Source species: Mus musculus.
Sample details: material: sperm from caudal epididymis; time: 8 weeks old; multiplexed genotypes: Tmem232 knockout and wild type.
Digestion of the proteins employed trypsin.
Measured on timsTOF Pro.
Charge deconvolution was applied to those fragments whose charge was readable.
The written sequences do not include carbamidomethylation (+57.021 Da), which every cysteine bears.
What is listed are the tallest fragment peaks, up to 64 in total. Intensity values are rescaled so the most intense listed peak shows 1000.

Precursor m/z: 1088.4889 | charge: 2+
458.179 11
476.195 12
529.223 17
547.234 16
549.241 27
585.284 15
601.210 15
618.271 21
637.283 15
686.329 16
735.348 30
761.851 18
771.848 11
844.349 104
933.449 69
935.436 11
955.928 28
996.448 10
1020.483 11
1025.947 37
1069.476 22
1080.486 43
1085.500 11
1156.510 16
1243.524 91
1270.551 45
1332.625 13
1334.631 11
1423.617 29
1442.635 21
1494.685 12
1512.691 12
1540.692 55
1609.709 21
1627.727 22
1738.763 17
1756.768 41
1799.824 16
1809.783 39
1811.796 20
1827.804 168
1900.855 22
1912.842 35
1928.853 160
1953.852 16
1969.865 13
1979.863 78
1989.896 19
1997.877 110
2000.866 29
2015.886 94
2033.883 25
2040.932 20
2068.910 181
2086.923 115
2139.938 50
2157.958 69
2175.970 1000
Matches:
  GEGDQNSRPQSSPTVSEATSAA	0.99
Mods: none; Chemical formula: C85H138N28O39; Calculated monoisotopic mass: 2174.9676 Da; Precursor error: -2.0 ppm; Share of listed intensity explained: 77%; Protein match: Golgi-associated RAB2B interactor protein 3 (Garin3, Q5STT6); Position in protein: 214-235; Taxon: Mus musculus; Specificity: one end was not made by the enzyme
Identified fragments:
- prec, 2175.970
- b21-18, 2068.910
- b18, 1827.804
- b19, 1928.853
- b21, 2086.923
- b20-18, 1997.877
- b8, 844.349
- b20, 2015.886
- b12, 1243.524
- y10, 933.449
- b15, 1540.692
- b17, 1756.768
- b18-18, 1809.783
- y8, 735.348
- b14-18, 1423.617
- b19-18(2+), 955.928
- a19, 1900.855
- b16, 1627.727
- b16-18, 1609.709
- y7-18, 618.271
- y20, 1989.896
- b15-18(2+), 761.851
- b17-18, 1738.763
- internal-PTVSEA, 585.284
- y14, 1332.625
- a15, 1512.691
- y11, 1020.483